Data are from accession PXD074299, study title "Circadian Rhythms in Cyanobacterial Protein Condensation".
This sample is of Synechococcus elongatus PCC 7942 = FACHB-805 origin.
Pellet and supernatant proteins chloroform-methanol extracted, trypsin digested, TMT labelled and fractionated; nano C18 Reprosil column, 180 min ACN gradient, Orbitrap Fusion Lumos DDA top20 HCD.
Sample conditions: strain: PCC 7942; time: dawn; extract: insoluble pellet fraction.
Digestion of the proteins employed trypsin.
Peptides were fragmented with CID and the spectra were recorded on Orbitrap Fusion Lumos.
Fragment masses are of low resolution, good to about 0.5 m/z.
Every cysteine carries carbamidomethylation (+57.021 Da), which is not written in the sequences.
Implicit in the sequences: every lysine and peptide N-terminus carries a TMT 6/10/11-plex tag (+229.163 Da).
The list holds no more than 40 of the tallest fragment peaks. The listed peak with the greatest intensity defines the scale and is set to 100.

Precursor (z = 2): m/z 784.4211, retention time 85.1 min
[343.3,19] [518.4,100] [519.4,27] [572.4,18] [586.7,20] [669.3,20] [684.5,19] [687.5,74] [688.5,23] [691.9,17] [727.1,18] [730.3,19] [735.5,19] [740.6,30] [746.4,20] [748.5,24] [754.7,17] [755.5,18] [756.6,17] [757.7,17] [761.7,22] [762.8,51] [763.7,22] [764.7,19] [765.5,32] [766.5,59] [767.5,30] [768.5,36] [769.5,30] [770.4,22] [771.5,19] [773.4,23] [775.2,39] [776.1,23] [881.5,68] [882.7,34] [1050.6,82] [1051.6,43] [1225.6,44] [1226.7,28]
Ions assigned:
m/z 518.4: y(4)
m/z 881.5: y(7)
m/z 1225.6: y(11)
m/z 343.3: b(1)
m/z 572.4: b(4)
m/z 687.5: b(5)
m/z 1050.6: b(8)
m/z 775.2: precursor-H2O 2+
m/z 519.4: y(4) isotope
m/z 688.5: b(5) isotope
m/z 882.7: y(7) isotope
m/z 1051.6: b(8) isotope
m/z 1226.7: y(11) isotope
Candidates, best first:
1. ITGADFTDVLMR: 0.90
Calculated monoisotopic mass: 1566.8279 Da
Explained intensity: 47%
Cleavages seen: 4 of 11
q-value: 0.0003
Source protein: Pentapeptide repeat (Synpcc7942_0313, Q31RH4)
Protein positions: 130-141
Species: Synechococcus elongatus
Neutral mass: 1566.828 Da
Order not fixed by the main ion series: T2-A4, F6-D8, V9-R12